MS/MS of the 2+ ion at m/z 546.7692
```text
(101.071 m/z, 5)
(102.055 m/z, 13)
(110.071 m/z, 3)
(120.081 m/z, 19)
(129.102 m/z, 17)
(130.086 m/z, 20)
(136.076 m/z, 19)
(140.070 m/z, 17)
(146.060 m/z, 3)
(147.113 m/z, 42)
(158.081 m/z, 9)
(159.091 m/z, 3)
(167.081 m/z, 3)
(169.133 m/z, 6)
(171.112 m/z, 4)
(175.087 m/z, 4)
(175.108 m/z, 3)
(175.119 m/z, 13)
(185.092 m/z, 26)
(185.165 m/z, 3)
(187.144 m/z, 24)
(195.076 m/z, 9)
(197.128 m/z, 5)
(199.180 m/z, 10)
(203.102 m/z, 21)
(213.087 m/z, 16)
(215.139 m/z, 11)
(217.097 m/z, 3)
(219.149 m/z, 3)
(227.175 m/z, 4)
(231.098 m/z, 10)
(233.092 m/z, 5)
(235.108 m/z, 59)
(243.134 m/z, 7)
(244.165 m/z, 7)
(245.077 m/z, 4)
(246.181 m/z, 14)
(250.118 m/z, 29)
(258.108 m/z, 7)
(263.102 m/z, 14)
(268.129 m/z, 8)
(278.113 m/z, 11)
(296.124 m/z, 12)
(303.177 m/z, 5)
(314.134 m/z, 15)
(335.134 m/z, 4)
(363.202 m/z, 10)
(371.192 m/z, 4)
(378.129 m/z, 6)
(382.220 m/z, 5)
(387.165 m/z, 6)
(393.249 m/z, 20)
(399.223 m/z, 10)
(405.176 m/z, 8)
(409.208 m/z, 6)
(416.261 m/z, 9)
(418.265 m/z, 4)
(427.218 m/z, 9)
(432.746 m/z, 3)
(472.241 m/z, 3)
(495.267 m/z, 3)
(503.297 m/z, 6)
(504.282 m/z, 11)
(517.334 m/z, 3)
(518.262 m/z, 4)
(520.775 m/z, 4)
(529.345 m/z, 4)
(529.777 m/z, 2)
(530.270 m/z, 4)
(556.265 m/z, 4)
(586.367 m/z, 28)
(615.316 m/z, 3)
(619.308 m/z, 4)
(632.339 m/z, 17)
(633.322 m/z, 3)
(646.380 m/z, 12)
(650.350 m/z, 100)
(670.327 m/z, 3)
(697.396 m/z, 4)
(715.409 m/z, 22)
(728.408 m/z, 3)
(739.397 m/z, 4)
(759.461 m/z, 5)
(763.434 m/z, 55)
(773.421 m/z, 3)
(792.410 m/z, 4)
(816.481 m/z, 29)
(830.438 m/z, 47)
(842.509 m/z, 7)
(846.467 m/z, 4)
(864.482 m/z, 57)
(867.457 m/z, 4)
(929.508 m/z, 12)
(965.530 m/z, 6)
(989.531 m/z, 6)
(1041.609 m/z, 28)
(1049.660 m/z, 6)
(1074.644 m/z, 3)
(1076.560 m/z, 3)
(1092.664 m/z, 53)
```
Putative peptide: DFDEGLLQR - very strong
Mods: none; Elemental formula: C47H73N13O17; Monoisotopic mass: 1091.5247 Da; Precursor error: -0.8 ppm; Bonds covered: 7 of 8; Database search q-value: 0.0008; Observed mass: 1091.524 Da
Fragment assignments: immonium Q 101.071, immonium E 102.055, immonium F 120.081, y1+ 175.119, a2+ 235.108, b2+ 263.102, y2+ 303.177, b3+ 378.129, y3+ 416.261, y4+ 529.345, y5+ 586.367, y6-H2O+ 697.396, y6+ 715.409, y7+ 830.438

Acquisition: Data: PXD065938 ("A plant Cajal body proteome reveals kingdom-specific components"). The analysed material came from Nicotiana benthamiana. Sample details: material: leaf nuclear fractions and isolated Cajal bodies; extract: fluorescence-activated sorted nuclei and particles, crosslink reversed; method: label-free, Orbitrap Exploris 480, top20 HCD; pooled peak list. Protein digestion was performed with trypsin. Processing: isotope clusters collapsed and converted to charge 1; other peaks left as measured.